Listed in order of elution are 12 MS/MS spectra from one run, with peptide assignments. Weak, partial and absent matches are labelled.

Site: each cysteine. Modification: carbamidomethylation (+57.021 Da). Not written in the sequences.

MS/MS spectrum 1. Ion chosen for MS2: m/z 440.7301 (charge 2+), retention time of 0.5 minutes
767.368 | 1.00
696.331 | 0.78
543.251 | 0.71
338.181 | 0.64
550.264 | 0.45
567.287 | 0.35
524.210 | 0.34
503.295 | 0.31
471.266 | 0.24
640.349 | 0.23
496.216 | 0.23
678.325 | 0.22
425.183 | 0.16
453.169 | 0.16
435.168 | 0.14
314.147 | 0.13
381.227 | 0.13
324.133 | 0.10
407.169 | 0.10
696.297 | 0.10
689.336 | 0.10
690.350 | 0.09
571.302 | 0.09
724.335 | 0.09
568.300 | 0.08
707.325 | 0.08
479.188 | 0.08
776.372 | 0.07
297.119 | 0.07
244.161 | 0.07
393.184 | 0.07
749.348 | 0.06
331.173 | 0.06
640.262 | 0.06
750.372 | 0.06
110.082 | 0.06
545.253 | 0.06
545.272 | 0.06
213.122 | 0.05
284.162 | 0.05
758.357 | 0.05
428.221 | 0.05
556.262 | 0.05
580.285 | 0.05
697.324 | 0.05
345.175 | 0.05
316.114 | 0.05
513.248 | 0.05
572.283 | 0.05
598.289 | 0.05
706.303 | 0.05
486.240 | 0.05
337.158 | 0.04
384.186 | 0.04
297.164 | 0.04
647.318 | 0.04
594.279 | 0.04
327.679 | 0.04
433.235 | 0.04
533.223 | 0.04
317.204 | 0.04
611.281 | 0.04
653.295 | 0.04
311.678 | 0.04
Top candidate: IAEGEHPK 0.65; alternatively other 0.35
Fragment annotation: y2+ = 244.16 | y3+ = 381.23 | y5+ = 567.29 | y6+ = 696.33 | y7+ = 767.37 | y7++ = 384.19 | y5-NH3+ = 550.26 | y6-H2O+ = 678.33 | y7-H2O+ = 749.35 | int(EGE) = 316.11 | int(EGEH) = 453.17

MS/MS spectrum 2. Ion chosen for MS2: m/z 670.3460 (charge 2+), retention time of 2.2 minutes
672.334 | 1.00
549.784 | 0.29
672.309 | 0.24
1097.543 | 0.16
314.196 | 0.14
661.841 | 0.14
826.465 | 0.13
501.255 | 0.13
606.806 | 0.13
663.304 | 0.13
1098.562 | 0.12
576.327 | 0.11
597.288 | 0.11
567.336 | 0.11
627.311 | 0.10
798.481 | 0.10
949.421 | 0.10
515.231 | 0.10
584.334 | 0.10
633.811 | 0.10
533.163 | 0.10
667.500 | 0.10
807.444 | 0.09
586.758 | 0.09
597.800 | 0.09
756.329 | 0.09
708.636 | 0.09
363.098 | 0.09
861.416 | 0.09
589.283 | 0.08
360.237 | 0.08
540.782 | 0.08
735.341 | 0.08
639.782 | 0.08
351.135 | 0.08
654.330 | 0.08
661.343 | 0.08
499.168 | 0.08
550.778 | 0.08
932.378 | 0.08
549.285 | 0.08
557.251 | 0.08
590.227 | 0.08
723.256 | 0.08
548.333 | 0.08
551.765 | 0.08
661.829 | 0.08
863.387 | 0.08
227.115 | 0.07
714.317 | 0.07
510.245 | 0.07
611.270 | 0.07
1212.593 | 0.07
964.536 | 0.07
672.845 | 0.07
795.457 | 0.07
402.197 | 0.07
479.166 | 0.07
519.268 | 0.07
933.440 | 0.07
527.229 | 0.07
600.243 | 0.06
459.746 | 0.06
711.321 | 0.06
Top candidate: no peptide assigned

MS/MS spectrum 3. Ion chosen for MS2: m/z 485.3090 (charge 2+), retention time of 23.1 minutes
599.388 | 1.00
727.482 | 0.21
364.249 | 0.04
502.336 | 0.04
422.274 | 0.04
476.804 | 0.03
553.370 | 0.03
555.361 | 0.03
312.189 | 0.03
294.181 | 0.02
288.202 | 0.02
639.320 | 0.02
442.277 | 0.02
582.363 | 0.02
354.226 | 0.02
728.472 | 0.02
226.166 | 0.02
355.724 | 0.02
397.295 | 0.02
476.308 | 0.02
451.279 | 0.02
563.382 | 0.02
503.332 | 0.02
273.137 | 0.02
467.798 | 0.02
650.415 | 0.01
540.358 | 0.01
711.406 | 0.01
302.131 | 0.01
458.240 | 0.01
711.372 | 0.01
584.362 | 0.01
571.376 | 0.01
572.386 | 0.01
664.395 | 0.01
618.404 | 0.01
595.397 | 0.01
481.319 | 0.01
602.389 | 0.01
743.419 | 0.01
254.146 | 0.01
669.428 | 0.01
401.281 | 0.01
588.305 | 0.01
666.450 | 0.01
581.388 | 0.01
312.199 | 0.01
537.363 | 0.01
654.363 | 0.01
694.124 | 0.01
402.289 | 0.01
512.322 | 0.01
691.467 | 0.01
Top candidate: EIKPTIIR 0.85; alternatively other 0.15
Mods: none
Error: +1.6 ppm
Fragment annotation: y2+ = 288.20 | y3+ = 401.28 | y4+ = 502.34 | y5+ = 599.39 | y6+ = 727.48 | y6++ = 364.25 | y5-H2O+ = 581.39 | y5-NH3+ = 582.36 | b6-H2O+ = 664.40 | precursor-H2O++ = 476.31 | precursor-NH3++ = 476.80 | int(PTI-H2O) = 294.18 | int(PTI) = 312.19

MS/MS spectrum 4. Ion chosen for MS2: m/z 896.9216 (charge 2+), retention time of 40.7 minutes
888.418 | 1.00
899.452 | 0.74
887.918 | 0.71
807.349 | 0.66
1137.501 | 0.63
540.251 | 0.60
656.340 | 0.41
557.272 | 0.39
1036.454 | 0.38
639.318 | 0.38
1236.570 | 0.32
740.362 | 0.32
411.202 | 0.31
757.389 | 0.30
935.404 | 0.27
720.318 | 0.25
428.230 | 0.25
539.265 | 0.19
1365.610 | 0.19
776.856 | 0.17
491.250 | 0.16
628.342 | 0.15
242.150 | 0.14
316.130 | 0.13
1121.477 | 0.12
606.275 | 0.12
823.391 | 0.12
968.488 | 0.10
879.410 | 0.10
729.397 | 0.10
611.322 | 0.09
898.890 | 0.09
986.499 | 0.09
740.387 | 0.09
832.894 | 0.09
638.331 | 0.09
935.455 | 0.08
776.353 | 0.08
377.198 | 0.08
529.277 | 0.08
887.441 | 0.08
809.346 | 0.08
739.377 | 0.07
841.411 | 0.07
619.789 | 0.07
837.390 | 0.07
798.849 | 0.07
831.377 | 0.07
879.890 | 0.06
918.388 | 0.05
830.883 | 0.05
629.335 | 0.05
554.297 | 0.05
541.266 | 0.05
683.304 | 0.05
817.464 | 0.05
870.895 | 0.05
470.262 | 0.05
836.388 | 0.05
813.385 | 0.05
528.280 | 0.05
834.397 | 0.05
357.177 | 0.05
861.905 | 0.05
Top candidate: unidentified

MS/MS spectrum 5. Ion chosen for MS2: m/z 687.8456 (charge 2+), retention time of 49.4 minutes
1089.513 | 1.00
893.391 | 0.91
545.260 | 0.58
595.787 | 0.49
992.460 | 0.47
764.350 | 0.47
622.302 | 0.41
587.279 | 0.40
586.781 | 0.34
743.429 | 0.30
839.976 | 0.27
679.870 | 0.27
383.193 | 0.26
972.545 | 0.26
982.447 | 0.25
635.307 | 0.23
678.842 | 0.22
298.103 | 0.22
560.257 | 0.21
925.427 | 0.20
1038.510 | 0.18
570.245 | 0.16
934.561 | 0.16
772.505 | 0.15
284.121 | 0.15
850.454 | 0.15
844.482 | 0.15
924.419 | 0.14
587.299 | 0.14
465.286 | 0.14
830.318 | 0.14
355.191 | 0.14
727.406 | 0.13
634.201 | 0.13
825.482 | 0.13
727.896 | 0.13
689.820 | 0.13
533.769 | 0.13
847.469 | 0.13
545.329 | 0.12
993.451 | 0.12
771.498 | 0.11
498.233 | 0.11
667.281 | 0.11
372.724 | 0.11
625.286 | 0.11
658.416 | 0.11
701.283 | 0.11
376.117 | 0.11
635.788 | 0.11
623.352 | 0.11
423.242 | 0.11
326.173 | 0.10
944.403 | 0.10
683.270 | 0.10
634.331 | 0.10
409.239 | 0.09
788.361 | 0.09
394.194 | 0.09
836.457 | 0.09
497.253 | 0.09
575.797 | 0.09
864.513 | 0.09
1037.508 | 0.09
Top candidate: LATPVEEDMELK 0.98
Mods: none
Error: +1.3 ppm
Fragment annotation: y5+ = 635.31 | y6+ = 764.35 | y7+ = 893.39 | y8+ = 992.46 | y9+ = 1089.51 | y9++ = 545.26 | y10++ = 595.79 | y10-H2O++ = 586.78 | y11-H2O++ = 622.30 | precursor-H2O++ = 678.84 | int(PVE) = 326.17 | int(EDM) = 376.12 | int(PVEEDM) = 701.28 | y10-H2O++ isotope = 587.28

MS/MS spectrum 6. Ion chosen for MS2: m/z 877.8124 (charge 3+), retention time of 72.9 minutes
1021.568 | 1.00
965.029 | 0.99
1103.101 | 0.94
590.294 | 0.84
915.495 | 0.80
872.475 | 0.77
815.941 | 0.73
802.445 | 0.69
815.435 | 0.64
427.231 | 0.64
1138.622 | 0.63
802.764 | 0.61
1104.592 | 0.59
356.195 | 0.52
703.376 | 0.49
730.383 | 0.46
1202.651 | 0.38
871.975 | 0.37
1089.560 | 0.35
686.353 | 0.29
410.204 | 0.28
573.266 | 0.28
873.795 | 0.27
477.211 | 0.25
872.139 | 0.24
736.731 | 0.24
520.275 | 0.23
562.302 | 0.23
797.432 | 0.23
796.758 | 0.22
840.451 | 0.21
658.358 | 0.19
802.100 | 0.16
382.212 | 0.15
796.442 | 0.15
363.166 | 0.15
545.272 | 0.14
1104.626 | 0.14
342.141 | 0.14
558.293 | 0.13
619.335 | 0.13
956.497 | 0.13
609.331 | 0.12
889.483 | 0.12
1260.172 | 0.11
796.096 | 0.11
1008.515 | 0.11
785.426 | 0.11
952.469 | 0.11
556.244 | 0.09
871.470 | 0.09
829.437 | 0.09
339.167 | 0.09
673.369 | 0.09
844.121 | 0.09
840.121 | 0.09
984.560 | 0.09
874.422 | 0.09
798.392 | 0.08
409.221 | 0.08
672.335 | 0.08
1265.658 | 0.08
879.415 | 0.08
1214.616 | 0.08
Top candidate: LNQAYIISIGINQKPEM(ox)LVGATNK 0.60; alternatively other 0.40
Fragment annotation: y18++ = 965.03 | y19++ = 1021.57 | y20++ = 1103.10 | y21++ = 1138.62 | y22++ = 1202.65 | y22+++ = 802.10 | y23+++ = 840.12 | b3+ = 356.20 | b4+ = 427.23 | b5+ = 590.29 | b6+ = 703.38 | b3-NH3+ = 339.17 | b4-H2O+ = 409.22 | b4-NH3+ = 410.20 | b5-NH3+ = 573.27 | b6-NH3+ = 686.35 | b17-H2O++ = 956.50 | a5+ = 562.30 | precursor-NH3+++ = 872.14 | int(QAY) = 363.17 | int(NQAY) = 477.21 | y23+++ isotope = 840.45

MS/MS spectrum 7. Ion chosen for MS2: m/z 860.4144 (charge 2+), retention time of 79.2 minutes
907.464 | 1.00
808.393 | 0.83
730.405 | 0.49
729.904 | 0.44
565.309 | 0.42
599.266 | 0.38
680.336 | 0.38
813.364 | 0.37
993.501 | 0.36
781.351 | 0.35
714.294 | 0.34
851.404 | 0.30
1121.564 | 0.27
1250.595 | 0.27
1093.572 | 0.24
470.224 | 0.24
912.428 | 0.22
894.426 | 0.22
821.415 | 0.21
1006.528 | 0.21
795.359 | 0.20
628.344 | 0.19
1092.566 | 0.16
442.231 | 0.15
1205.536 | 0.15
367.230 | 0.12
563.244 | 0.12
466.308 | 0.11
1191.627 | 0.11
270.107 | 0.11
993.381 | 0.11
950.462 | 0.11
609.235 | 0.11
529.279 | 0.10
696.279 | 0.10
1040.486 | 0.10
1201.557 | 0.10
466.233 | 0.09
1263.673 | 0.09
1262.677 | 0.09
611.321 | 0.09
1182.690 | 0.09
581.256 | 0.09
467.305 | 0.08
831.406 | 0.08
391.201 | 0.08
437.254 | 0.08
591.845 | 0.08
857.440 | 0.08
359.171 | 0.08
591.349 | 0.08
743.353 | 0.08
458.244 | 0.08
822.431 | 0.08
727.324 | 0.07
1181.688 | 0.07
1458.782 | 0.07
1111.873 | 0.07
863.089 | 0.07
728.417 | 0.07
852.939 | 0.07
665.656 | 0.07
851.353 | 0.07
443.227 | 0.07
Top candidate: unknown

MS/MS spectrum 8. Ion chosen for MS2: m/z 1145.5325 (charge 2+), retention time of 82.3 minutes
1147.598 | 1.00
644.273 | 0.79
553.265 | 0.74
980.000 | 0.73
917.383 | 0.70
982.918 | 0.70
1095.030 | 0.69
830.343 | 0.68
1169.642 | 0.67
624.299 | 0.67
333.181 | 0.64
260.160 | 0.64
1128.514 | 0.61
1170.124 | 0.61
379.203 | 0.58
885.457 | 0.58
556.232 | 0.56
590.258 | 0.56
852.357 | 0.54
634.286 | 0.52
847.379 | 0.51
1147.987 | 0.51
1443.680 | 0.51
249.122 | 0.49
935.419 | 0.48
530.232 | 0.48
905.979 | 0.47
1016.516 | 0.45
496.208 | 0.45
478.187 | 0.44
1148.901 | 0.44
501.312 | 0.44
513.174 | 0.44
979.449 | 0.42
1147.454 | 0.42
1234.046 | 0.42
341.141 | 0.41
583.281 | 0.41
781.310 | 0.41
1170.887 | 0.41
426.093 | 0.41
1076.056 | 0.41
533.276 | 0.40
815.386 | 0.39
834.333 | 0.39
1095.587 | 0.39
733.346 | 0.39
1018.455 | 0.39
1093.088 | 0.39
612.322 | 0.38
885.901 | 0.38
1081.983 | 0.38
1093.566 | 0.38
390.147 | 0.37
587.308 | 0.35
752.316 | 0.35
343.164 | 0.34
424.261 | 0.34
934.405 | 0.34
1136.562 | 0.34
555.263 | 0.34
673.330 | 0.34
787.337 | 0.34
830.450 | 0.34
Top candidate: unknown

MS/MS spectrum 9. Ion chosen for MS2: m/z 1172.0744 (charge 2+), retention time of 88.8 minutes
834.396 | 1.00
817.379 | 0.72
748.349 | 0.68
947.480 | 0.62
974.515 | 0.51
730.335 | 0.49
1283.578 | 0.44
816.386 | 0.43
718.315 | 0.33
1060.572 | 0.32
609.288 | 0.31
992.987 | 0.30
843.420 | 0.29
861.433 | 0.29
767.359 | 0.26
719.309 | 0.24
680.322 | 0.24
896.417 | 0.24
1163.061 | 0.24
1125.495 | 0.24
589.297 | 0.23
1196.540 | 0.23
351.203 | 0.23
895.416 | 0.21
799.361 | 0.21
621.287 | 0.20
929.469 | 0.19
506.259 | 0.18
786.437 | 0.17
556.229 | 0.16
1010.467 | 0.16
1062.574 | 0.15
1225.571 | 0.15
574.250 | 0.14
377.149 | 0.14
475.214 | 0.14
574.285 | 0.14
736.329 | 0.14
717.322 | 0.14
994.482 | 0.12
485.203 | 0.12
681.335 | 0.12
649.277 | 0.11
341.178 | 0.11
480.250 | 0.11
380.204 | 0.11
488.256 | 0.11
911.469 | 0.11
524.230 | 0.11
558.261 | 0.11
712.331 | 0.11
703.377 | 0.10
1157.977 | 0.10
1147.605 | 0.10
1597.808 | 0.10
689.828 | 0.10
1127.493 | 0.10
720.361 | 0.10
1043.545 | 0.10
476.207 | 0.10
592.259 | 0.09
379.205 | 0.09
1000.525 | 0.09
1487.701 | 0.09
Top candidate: unassigned

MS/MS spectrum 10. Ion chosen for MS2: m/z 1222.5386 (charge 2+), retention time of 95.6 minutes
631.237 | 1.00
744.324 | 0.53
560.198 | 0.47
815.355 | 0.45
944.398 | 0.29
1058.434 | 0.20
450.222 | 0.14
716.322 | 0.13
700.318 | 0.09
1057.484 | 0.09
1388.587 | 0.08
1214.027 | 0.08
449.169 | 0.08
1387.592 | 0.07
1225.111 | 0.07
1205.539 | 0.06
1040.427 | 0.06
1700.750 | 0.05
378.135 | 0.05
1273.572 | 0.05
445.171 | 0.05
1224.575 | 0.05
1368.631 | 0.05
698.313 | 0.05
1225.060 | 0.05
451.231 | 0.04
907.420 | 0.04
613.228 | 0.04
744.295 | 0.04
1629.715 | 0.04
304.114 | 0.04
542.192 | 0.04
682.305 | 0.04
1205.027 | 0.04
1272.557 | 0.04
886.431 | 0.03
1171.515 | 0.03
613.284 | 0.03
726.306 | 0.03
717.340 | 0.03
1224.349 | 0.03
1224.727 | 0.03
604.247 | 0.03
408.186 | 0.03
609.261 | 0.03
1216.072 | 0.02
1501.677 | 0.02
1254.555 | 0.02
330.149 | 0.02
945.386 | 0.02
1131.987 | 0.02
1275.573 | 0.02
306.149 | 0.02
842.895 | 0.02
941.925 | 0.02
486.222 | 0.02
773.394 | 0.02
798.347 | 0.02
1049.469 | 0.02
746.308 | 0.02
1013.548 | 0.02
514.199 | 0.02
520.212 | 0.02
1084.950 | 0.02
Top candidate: no reliable match

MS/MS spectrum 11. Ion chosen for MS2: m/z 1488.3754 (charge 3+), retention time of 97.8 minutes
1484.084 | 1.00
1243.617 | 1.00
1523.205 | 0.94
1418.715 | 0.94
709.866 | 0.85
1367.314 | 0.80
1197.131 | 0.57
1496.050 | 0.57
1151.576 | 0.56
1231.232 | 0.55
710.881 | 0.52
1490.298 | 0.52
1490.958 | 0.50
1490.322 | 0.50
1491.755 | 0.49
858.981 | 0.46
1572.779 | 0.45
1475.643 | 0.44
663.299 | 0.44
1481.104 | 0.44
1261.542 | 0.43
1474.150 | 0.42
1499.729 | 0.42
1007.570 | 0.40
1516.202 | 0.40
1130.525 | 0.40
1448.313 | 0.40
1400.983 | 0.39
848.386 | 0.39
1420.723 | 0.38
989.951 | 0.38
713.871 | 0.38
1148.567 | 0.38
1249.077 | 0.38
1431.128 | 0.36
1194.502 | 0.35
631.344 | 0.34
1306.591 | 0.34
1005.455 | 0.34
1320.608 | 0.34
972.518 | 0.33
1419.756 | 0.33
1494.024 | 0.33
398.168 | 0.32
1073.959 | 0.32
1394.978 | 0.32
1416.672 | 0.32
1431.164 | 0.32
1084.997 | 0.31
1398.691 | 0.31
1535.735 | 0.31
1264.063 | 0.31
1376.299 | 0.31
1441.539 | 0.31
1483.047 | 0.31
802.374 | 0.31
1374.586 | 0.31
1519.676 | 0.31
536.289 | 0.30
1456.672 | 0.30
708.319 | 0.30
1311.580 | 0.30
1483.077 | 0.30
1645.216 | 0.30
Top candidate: unidentified

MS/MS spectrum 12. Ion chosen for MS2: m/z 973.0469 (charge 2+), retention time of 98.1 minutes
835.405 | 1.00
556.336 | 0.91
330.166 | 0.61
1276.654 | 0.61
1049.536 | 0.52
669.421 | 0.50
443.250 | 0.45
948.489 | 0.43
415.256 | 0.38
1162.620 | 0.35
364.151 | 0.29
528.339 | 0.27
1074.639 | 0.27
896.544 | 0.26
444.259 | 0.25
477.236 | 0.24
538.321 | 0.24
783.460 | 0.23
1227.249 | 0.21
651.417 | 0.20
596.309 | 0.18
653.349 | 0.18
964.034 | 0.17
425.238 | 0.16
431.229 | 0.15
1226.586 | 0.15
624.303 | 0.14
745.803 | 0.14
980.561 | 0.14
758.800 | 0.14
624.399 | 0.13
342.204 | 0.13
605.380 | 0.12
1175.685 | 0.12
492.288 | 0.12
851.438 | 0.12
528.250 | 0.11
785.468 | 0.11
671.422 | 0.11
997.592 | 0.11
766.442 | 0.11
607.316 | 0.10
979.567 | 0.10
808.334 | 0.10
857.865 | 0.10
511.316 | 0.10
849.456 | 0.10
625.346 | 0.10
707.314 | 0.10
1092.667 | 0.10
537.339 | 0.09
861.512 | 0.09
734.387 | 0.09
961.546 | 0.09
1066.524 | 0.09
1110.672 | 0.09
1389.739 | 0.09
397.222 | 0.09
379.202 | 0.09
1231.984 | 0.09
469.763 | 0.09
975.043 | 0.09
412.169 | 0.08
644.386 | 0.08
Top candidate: SIELLLNGNTCKTVLNR 0.55; alternatively other 0.45
Fragment annotation: y10+ = 1162.62 | y11+ = 1276.65 | y12+ = 1389.74 | b3+ = 330.17 | b4+ = 443.25 | b5+ = 556.34 | b6+ = 669.42 | b7+ = 783.46 | b4-H2O+ = 425.24 | b5-H2O+ = 538.32 | b6-H2O+ = 651.42 | b7-NH3+ = 766.44 | a4+ = 415.26 | a5+ = 528.34 | precursor-H2O++ = 964.03

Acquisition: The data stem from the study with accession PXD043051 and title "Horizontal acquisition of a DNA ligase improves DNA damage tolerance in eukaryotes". The sample analysed here came from Adineta vaga. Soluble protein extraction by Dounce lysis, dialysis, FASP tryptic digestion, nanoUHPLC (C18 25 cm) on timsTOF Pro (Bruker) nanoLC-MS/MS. The sample: material: whole animal soluble protein extract. The digesting enzyme was trypsin. Measurements were performed with timsTOF Pro as the instrument.